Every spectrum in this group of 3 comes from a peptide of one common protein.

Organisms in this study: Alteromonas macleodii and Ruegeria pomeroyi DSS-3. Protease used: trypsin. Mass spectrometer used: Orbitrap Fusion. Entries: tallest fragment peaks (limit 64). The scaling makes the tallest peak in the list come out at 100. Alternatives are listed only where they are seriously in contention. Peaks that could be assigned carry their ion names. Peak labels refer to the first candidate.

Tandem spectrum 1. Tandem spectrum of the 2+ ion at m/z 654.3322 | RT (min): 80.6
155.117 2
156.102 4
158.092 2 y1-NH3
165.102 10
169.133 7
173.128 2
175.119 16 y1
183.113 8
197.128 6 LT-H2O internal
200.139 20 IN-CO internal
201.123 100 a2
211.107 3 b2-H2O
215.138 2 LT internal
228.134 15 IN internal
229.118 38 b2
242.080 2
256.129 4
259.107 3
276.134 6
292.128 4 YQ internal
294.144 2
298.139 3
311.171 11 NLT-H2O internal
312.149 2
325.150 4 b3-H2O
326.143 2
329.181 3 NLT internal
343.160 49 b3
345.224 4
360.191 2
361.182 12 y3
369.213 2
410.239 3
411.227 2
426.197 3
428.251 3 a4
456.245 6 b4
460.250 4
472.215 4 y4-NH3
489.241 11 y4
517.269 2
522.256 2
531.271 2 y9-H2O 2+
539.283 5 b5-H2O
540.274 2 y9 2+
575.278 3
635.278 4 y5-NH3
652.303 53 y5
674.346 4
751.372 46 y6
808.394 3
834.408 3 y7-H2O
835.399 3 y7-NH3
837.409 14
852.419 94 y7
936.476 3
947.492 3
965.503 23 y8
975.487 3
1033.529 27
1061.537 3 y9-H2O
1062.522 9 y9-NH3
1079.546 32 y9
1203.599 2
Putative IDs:
- DINLTVYQGER - secure, 99%
Another precursor seems to contribute: FQPVYVDDVAR (2+), giving b2 276.134, y3 345.224, y4 460.250, y5 575.278, y6 674.346, y7 837.409, y8 936.476, y9 1033.529

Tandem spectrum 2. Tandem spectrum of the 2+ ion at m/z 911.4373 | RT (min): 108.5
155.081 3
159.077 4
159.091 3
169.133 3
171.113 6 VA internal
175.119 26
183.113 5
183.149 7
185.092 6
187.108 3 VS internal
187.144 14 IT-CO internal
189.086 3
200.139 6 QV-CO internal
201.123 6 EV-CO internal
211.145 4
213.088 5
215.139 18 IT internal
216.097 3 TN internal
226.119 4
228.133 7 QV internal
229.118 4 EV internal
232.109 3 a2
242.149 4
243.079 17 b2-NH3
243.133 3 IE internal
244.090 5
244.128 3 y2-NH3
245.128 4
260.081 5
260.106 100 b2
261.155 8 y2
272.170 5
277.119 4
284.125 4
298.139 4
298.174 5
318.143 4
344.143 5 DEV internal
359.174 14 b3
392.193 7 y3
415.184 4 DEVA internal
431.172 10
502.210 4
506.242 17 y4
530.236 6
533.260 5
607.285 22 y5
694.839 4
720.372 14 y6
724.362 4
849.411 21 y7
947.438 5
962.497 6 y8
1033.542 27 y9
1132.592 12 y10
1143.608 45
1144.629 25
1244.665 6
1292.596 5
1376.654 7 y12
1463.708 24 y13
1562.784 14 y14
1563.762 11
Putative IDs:
- MQVSDEVAIEITNMNK - secure, 99%

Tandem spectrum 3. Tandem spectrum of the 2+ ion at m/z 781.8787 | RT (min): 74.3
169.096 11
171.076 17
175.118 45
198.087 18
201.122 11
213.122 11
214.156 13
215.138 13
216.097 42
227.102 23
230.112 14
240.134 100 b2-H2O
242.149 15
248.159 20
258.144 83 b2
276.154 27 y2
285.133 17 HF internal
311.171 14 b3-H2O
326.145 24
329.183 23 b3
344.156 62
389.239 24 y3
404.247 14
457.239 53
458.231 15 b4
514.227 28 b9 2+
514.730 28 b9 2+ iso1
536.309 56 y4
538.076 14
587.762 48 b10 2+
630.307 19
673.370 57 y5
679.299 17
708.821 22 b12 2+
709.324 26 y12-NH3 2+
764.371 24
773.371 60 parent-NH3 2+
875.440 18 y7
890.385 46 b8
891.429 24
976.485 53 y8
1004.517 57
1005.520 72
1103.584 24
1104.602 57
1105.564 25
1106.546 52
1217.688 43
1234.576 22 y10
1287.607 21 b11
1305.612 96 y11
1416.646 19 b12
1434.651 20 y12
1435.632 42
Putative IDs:
- KEAEETAMHFLEK - secure, 99%
Another precursor seems to contribute: NTQLVLQEETGVTK (2+), giving b2 216.097, y2 248.159, b3 344.156, y4 404.247, b4 457.239, y9 1004.517

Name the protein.
Glutamate/glutamine/aspartate/asparagine ABC transporter, ATP-binding protein (SPO0522, Q5LW21, Ruegeria pomeroyi).

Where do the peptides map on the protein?
MQVSDEVAIEITNMNK (15-30), DINLTVYQGER (40-50), KEAEETAMHFLEK (132-144).

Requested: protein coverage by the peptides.
The covered part amounts to 40 of 263 residues (15%).